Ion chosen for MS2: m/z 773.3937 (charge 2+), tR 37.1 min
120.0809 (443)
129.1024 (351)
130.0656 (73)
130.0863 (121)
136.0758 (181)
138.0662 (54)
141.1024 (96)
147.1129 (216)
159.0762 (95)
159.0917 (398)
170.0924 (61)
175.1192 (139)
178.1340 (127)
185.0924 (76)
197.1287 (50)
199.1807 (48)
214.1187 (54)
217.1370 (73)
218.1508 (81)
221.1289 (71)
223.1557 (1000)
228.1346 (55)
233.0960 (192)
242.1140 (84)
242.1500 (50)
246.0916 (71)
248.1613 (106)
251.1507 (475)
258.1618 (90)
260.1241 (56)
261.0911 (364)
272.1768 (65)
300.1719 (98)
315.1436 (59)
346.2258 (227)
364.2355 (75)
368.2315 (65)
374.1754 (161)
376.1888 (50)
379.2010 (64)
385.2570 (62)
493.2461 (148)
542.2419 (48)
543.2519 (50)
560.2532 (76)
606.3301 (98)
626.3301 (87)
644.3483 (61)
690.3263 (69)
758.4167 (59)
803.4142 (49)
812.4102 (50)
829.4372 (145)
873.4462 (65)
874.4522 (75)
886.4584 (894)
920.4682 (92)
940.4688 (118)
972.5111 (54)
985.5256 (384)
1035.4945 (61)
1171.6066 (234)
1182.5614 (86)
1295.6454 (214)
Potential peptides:
* HILFDWQINMTK (confidence 0.90)
Error: -5.3 ppm; Matched intensity: 52%; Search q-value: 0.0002; Precursor neutral mass: 1544.773 Da; Order not shown by the fragments: H1-I2
Peak identities: 223.1557: a2, 251.1507: b2, 120.0809: Imm-F, 159.0917: Imm-W, 129.1024: y1-H2O, 346.2258: b3-H2O, 147.1129: y1, 1295.6454: y10, 233.0960: internal-MT, 493.2461: y4, 130.0863: y1-NH3, 940.4688: b7, 248.1613: y2, 606.3301: y5, 920.4682: y7, 626.3301: b5, 1182.5614: y9, 364.2355: b3, 246.0916: internal-NM, 379.2010: y3, 1035.4945: y8, 315.1436: internal-WQ, 228.1346: internal-IN, 812.4102: b6, 376.1888: internal-LFD, 242.1500: internal-QI

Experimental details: Digest: trypsin. Acquired on Q Exactive HF with HCD.